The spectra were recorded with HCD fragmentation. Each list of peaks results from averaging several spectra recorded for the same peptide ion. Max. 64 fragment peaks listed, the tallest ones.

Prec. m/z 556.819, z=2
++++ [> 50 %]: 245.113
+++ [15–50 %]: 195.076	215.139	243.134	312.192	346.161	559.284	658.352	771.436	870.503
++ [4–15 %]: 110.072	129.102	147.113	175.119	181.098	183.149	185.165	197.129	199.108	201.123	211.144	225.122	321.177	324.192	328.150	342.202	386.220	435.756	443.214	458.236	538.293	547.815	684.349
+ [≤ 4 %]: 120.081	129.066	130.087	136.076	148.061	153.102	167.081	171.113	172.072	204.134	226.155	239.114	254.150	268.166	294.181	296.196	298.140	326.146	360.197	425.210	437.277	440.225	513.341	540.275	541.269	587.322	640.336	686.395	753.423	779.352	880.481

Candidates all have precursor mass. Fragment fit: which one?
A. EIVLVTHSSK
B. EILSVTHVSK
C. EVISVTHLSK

A: EIVLVTHSSK.

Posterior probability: 99%
Fragment ions: a2 215.139 | y7 771.436 | b2 243.134 | y6 658.352 | y8 870.503 | y5 559.284 | y1-18 129.102 | y4 458.236 | b3-18 324.192 | b3 342.202 | imm H 110.072 | y1 147.113 | y3 321.177 | prec-18^2 547.815 | y8^2 435.756 | b2-18 225.122 | VT internal 201.123 | y7^2 386.220 | TH internal 239.114 | b4-18 437.277 | VTHS internal 425.210 | y1-17 130.087 | THS internal 326.146 | y6-18 640.336 | y4-18 440.225 | y5-18 541.269 | y7-18 753.423